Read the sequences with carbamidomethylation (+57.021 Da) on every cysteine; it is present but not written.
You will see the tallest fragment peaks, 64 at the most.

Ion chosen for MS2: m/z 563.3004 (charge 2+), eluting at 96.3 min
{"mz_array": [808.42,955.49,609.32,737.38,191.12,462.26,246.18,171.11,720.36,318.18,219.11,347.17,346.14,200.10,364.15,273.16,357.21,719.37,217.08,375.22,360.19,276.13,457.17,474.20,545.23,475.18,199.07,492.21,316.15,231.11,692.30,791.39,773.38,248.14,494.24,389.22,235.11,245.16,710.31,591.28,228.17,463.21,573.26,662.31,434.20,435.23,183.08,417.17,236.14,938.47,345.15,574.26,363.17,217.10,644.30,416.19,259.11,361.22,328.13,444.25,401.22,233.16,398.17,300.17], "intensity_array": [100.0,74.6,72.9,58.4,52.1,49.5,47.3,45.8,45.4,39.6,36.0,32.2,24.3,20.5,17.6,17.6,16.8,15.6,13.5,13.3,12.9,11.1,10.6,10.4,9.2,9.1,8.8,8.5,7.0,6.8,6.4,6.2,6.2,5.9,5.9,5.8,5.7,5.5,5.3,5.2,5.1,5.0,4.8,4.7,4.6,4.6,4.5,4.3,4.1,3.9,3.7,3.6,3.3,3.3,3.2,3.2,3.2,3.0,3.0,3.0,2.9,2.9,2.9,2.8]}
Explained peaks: y2 +VK 246.18, y3 +E 375.22, y4 +S 462.26, y5 +F 609.32, y6 +Q 737.38, y7 +A 808.42, y8 +F 955.49, b2 +GI 171.11, b3 +F 318.18, b4 +A 389.22, y2-H2O 228.17, y3-H2O 357.21, y4-H2O 444.25, y6-H2O 719.37, y6-NH3 720.36, y6-H2O^2 360.19, y7-NH3 791.39, y8-NH3 938.47, b3-H2O 300.17, a4 361.22, int(FA-CO) 191.12, int(SE-H2O) 199.07, int(AQ) 200.10, int(SE) 217.08, int(FS-H2O) 217.10, int(FA) 219.11, int(FS) 235.11, int(QF-CO) 248.14, int(QF) 276.13, int(SEV) 316.15, int(QFS-H2O) 345.15, int(FSE-H2O) 346.14, int(FAQ) 347.17, int(QFS) 363.17, int(FSE) 364.15, int(AQFS) 434.20, int(QFSE) 492.21, int(FAQF) 494.24
Matches:
1. GIFAQFSEVK [99%]
Modifications: none | Calculated mass: 1124.5866 Da | Mass error: -0.3 ppm | Bond coverage: 7 of 9 | Organism: Ruegeria pomeroyi

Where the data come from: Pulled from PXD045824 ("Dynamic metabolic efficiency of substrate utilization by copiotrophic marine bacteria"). The study's record names Alteromonas macleodii and Ruegeria pomeroyi DSS-3. Sample conditions: strain: DSS-3; material: cells; medium: acetate. Digestion protease: trypsin. MS instrument: Orbitrap Fusion.